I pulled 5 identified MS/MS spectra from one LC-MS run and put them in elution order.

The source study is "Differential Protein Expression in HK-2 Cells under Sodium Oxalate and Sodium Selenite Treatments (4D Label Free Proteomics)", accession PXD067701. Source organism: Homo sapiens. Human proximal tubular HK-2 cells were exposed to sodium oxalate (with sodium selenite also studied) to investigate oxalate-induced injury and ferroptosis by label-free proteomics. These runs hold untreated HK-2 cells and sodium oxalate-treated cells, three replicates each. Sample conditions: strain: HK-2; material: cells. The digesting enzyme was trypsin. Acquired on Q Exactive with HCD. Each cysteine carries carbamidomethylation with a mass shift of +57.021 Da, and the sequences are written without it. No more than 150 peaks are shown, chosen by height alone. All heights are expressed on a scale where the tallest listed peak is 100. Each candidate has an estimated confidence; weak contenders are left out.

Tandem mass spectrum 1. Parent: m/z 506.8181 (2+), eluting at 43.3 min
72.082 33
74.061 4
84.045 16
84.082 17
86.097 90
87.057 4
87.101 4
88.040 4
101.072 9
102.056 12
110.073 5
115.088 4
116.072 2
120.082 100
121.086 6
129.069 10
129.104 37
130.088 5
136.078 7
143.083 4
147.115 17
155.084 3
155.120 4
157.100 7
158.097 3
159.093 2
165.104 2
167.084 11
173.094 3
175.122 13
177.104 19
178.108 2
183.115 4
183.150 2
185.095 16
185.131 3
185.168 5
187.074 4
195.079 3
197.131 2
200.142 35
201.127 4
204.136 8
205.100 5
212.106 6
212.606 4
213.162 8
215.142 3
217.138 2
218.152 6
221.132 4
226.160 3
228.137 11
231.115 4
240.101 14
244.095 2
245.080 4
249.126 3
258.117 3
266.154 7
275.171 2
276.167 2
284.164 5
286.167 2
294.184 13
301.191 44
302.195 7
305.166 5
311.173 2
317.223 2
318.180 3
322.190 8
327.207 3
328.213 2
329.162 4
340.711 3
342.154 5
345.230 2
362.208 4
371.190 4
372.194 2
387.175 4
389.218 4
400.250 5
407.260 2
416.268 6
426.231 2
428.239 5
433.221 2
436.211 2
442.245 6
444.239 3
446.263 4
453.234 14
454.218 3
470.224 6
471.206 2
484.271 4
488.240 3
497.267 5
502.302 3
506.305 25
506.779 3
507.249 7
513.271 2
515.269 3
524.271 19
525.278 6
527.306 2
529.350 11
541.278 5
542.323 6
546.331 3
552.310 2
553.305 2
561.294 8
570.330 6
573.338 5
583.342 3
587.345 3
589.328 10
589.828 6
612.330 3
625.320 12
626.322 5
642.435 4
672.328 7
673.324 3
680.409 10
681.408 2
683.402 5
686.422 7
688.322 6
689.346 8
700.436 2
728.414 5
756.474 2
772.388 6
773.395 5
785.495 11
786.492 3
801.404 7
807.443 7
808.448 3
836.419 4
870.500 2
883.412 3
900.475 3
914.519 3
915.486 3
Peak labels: 72.082 imm(V), 84.082 imm(K-NH3), 86.097 imm(L/I), 87.057 a1, 87.101 imm(L/I) isotope, 129.104 y1-H2O, 130.088 y1-NH3, 147.115 y1, 200.142 a2, 228.137 b2, 318.180 y3, 327.207 b3, 389.218 y4, 502.302 y5, 573.338 y6, 686.422 y7, 785.495 y8, 786.492 y8 isotope
Leading candidate: NIVIALAGNK - fairly high, 85%
Explained intensity: 26%
Bond coverage: 7 of 9
From protein: Ras-related protein Rab-5C (RAB5C, P51148)
Taxon: Homo sapiens

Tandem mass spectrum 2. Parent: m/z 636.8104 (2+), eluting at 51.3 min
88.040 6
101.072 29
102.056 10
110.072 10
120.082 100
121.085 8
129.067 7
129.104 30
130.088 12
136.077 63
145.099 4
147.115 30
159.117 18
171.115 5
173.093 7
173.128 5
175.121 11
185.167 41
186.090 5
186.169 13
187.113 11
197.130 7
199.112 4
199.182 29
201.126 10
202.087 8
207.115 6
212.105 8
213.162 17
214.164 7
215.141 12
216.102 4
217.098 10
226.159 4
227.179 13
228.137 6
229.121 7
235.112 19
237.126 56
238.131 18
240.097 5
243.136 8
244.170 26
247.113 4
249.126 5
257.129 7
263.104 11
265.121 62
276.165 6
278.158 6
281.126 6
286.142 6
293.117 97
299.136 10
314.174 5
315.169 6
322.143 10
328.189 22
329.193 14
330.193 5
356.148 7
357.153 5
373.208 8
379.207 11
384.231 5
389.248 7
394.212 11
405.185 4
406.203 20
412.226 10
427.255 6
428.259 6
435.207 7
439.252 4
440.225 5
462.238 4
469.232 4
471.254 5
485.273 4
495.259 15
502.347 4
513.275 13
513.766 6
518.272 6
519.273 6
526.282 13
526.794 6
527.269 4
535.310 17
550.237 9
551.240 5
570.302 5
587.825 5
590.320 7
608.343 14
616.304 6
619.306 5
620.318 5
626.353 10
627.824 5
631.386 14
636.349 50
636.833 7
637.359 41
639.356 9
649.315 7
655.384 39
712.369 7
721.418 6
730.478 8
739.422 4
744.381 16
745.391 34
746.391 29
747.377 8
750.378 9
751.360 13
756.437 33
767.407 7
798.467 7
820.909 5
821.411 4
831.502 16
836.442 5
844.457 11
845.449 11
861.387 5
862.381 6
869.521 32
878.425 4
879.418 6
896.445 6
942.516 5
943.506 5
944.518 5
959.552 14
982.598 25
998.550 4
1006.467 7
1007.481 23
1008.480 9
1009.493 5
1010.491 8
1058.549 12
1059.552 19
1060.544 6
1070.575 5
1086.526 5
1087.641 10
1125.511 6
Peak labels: 88.040 imm(D), 101.072 imm(Q), 102.056 imm(E), 120.082 imm(F), 121.085 imm(F) isotope, 129.104 y1-H2O, 130.088 y1-NH3, 147.115 y1, 235.112 a2, 263.104 b2, 278.158 y2, 379.207 y3, 440.225 y7-NH3²⁺, 526.282 y4, 639.356 y5, 750.378 y6-NH3, 767.407 y6, 879.418 y7-NH3, 896.445 y7, 1010.491 y8, 1125.511 y9
Leading candidate: FDNEQLFTMK - fairly high, 95%
Explained intensity: 18%
Bond coverage: 9 of 9
From protein: Protein kinase C iota type (PRKCI, P41743)
Taxon: Homo sapiens

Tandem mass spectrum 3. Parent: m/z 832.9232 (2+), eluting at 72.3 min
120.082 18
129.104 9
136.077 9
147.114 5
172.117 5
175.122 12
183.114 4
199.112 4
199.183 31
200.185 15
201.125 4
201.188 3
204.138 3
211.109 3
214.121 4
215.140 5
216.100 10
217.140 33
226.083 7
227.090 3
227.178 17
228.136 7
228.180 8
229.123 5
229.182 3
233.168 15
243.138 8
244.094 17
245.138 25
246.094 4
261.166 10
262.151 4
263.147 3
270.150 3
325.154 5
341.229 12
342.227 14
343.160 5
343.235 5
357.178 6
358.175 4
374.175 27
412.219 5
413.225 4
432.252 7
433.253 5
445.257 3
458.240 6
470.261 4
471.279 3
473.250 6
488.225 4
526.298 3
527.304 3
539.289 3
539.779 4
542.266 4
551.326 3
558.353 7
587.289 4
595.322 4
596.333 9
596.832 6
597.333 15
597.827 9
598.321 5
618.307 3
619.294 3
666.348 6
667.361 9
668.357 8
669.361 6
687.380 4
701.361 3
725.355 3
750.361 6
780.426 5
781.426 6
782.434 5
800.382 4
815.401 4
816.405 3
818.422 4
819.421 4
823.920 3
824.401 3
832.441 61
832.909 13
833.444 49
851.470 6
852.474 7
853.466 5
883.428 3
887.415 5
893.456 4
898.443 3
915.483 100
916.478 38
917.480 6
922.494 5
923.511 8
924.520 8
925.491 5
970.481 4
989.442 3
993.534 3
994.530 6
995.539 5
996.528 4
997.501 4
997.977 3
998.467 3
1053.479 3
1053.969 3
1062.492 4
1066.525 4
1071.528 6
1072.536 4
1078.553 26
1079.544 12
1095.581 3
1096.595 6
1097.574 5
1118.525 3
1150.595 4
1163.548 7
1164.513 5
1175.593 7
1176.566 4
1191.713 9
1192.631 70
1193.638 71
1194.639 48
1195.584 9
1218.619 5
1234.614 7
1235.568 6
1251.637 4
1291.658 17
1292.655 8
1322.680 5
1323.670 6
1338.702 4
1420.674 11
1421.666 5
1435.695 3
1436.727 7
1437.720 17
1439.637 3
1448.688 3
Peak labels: 136.077 imm(Y), 175.122 y1, 217.140 a2, 245.138 b2, 374.175 b3, 458.240 y8²⁺, 473.250 b4, 539.779 y9²⁺, 587.289 b5, 687.380 y6, 750.361 b6, 818.422 y7, 819.421 y7 isotope, 823.920 precursor-H2O²⁺, 824.401 precursor-NH3²⁺, 898.443 y8-NH3, 915.483 y8, 916.478 y8 isotope, 917.480 y8 2nd isotope, 1078.553 y9, 1291.658 y11, 1292.655 y11 isotope, 1420.674 y12, 1421.666 y12 isotope
Leading candidate: MLEVNYPMENGIVR - high, 99%
Explained intensity: 26%
Bond coverage: 8 of 13
From protein: Actin-related protein 2 (ACTR2, P61160)
Taxon: Homo sapiens

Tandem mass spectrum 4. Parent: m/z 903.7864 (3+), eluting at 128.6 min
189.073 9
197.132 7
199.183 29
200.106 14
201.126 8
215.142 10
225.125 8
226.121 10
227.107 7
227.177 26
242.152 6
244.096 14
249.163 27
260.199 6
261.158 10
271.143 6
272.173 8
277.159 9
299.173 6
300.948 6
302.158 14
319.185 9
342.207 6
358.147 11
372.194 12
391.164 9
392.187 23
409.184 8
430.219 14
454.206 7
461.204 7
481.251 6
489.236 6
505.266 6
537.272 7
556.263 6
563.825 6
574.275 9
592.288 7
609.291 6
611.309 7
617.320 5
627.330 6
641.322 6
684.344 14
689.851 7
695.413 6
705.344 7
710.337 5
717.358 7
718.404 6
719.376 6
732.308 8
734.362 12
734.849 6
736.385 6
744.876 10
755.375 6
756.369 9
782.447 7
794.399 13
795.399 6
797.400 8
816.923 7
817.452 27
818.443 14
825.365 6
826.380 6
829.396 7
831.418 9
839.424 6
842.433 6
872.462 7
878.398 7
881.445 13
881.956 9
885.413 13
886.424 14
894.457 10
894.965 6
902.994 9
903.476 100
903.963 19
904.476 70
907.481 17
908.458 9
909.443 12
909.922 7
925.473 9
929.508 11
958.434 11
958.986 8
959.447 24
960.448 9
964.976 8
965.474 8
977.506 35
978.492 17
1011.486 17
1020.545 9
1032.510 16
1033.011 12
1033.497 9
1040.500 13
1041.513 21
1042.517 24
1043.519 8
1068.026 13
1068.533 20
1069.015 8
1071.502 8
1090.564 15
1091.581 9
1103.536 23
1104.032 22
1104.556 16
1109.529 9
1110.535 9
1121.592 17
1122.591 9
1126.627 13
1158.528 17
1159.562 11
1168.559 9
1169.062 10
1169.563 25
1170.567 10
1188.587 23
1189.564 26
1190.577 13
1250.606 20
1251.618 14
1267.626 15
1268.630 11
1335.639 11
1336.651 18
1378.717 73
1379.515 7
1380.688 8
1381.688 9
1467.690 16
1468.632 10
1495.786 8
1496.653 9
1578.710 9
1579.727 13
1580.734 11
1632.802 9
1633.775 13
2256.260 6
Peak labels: 226.121 b3-H2O, 272.173 y2, 372.194 b4, 556.263 b6-H2O, 574.275 b6, 794.399 y6, 795.399 y6 isotope, 907.481 y7, 909.443 y15²⁺, 958.986 y16²⁺, 1020.545 y8, 1032.510 y17²⁺, 1033.011 y17²⁺ isotope, 1068.026 y18²⁺, 1068.533 y18²⁺ isotope, 1103.536 y19²⁺, 1104.032 y19²⁺ isotope, 1121.592 y9, 1122.591 y9 isotope, 1267.626 b23²⁺, 1380.688 y11, 1381.688 y11 isotope, 1632.802 y13
Leading candidate: TAAQMAAFVGQHDCVTIINNFFPR selected as M+1 - fairly high, 90%
Explained intensity: 15%
Bond coverage: 14 of 23
From protein: Ankyrin repeat and MYND domain-containing protein 2 (ANKMY2, Q8IV38)
Taxon: Homo sapiens

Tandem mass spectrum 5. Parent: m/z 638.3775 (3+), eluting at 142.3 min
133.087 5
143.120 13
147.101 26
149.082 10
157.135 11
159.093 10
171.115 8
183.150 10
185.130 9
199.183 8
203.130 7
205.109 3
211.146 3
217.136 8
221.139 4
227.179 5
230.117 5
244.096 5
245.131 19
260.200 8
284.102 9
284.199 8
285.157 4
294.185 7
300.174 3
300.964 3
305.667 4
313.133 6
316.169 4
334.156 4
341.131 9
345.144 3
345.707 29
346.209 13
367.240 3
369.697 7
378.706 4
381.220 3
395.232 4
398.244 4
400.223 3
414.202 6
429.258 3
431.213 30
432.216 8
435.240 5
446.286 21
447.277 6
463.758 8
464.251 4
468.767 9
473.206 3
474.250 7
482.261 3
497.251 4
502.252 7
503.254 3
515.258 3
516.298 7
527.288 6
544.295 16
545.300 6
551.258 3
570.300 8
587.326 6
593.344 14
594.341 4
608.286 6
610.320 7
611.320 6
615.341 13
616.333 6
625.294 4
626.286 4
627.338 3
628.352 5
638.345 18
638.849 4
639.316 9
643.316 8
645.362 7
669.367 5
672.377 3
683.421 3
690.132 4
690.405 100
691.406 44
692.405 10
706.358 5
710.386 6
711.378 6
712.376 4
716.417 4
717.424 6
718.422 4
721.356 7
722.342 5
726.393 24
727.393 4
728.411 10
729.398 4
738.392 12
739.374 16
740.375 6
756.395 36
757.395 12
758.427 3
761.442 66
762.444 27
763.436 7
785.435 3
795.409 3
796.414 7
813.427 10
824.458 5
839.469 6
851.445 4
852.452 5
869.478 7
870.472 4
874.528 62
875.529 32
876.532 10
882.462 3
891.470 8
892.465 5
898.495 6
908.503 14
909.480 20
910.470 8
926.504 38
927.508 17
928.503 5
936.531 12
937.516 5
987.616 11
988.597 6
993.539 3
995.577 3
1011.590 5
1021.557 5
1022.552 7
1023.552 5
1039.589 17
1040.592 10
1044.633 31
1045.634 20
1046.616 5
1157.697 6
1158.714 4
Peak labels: 143.120 a2, 157.135 internal IA-CO, 159.093 imm(W), 171.115 b2, 185.130 internal IA, 199.183 internal II-CO, 217.136 internal PF-CO, 227.179 internal II, 230.117 internal TQ, 244.096 internal NE, 245.131 internal PF, 260.200 y2, 284.199 b3, 285.157 internal GLN, 300.174 internal WL, 316.169 internal APF, 334.156 internal FW, 345.144 internal NET, 345.707 y5²⁺, 346.209 y5²⁺ isotope, 381.220 y6²⁺, 398.244 b4, 400.223 internal TQLG, 414.202 internal GLNE, 429.258 y3-NH3, 431.213 internal PFW, 432.216 internal PFW isotope, 446.286 y3, 473.206 internal NETQ, 502.252 internal APFW, 503.254 internal APFW isotope, 527.288 b5, 544.295 internal PFWL, 545.300 internal PFWL isotope, 593.344 y4, 610.320 b6-H2O, 690.405 y5, 691.406 y5 isotope, 692.405 y5 2nd isotope, 738.392 b7-H2O, 739.374 b7-NH3, 740.375 b7-NH3 isotope, 756.395 b7, 757.395 b7 isotope, 761.442 y6, 762.444 y6 isotope, 852.452 b8-NH3, 869.478 b8, 874.528 y7, 875.529 y7 isotope, 876.532 y7 2nd isotope, 908.503 b9-H2O, 909.480 b9-NH3, 926.504 b9, 927.508 b9 isotope, 928.503 b9 2nd isotope, 987.616 y8, 1011.590 a10, 1022.552 b10-NH3, 1023.552 b10-NH3 isotope, 1039.589 b10, 1040.592 b10 isotope, 1044.633 y9, 1045.634 y9 isotope
Leading candidate: IGLNETQLGIIAPFWLK - high, 99%
Explained intensity: 64%
Bond coverage: 13 of 16
From protein: Enoyl-CoA delta isomerase 1, mitochondrial (ECI1, P42126)
Taxon: Homo sapiens